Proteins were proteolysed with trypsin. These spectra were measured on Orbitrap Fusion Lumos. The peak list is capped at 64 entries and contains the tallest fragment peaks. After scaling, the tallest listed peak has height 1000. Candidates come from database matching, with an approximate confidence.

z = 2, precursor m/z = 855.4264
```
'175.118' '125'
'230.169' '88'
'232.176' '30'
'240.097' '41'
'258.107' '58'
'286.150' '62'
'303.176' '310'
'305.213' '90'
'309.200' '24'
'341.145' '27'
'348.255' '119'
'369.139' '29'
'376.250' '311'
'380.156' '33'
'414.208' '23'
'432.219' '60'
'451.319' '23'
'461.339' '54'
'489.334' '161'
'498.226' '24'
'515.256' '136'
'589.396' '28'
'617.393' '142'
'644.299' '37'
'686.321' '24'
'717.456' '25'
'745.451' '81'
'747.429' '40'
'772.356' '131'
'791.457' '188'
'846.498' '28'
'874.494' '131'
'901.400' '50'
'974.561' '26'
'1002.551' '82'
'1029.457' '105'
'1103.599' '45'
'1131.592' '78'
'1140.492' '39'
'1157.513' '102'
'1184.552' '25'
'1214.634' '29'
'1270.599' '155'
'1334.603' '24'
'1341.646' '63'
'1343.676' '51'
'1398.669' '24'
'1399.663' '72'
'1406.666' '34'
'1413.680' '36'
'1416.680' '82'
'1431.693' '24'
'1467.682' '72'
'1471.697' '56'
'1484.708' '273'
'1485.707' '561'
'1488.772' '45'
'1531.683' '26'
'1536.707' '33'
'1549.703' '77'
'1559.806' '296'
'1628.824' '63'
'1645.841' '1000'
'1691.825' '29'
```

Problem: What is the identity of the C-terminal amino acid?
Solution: Residue: arginine (R).

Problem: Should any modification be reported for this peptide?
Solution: Yes. To be listed: a TMTpro tag on the N-terminus and oxidation on M8.

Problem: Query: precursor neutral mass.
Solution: The value is 1708.838 Da, the product of (m/z − 1.00728) and 2.

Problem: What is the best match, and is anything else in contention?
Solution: (tmtpro)-ALQQEQEM(ox)EQR
Probability correct: 0.99
Other contenders: none

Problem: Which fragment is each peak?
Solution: 175.118 -> y1, 286.150 -> y2-NH3, 303.176 -> y2, 305.213 -> intact tag, 348.255 -> a1, 376.250 -> b1, 414.208 -> y3-H2O, 432.219 -> y3, 461.339 -> a2, 489.334 -> b2, 515.256 -> y4-CH4SO, 589.396 -> a3, 617.393 -> b3, 644.299 -> y5-CH4SO, 717.456 -> a4, 745.451 -> b4, 772.356 -> y6-CH4SO, 846.498 -> a5, 874.494 -> b5, 901.400 -> y7-CH4SO, 974.561 -> a6, 1002.551 -> b6, 1029.457 -> y8-CH4SO, 1103.599 -> a7, 1131.592 -> b7, 1157.513 -> y9-CH4SO, 1214.634 -> b8-CH4SO, 1270.599 -> y10-CH4SO, 1334.603 -> y10, 1343.676 -> b9-CH4SO

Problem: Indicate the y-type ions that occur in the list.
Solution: y1, y2, y3 and y10.